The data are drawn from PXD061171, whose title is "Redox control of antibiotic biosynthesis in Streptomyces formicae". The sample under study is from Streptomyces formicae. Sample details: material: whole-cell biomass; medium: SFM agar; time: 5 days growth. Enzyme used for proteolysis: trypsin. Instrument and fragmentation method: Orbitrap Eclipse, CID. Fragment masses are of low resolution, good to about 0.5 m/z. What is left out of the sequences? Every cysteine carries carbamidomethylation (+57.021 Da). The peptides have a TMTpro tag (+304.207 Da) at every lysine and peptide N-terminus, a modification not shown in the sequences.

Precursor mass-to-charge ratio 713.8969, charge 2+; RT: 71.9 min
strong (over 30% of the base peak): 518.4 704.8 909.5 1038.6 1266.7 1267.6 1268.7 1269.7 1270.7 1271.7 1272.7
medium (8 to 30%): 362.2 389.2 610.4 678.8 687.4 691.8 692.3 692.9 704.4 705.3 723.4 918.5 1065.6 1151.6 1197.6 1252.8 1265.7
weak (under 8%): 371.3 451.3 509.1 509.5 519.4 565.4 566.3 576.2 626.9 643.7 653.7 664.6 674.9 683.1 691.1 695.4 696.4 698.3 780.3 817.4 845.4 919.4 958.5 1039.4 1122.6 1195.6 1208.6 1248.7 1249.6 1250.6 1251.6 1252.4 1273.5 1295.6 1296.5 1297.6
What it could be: {"GFTIGEEITR": 0.99}
Calculated mass: 1425.7788 Da
Precursor mass error: +0.3 ppm
Intensity explained: 34%
Order taken from the database: none
Peak labels: b6+ 909.5, b7+ 1038.6, prec-H2O++ 704.8, y4+ 518.4, b8+ 1151.6, b4+ 723.4, b3+ 610.4, y8+ 918.5, b9+ 1252.8, y6+ 704.4, y9+ 1065.6, y3+ 389.2, y6-NH3+ 687.4, b1+ 362.2, y7+ 817.4, y4+ M+1 519.4, y8+ M+1 919.4, b5+ 780.3, a4+ 695.4, y3-H2O+ 371.3, b7+ M+1 1039.4